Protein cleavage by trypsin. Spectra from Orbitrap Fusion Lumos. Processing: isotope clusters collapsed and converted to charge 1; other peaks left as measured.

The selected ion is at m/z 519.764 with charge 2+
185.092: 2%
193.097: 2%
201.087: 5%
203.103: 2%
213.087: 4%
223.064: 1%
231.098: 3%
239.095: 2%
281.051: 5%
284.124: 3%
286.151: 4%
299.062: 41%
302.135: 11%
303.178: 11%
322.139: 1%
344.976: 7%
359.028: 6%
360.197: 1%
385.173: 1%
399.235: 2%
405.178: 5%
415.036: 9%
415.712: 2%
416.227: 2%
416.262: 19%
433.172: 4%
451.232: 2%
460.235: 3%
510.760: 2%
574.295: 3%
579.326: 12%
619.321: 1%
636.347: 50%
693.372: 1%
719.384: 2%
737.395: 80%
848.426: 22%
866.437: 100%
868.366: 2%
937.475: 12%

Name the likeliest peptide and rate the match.
TAETGYIQR, probability 99%

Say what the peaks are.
[(201.087, "internal AE"), (203.103, "internal ET-28"), (213.087, "internal ET-18"), (231.098, "internal ET"), (284.124, "b3-18"), (286.151, "y2-17"), (302.135, "b3"), (303.178, "y2"), (322.139, "internal TGY"), (360.197, "y6-18(2+)"), (385.173, "b4-18"), (399.235, "y3-17"), (416.262, "y3"), (460.235, "y8-18(2+)"), (510.760, "prec-18(2+)"), (579.326, "y4"), (619.321, "y5-17"), (636.347, "y5"), (719.384, "y6-18"), (737.395, "y6"), (848.426, "y7-18"), (866.437, "y7"), (937.475, "y8")]

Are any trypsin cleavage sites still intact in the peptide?
None present.

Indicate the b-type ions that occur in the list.
b3.

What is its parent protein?
DNA-directed RNA polymerase II subunit RPB1 (RPO21, P04050), residues 831 to 839.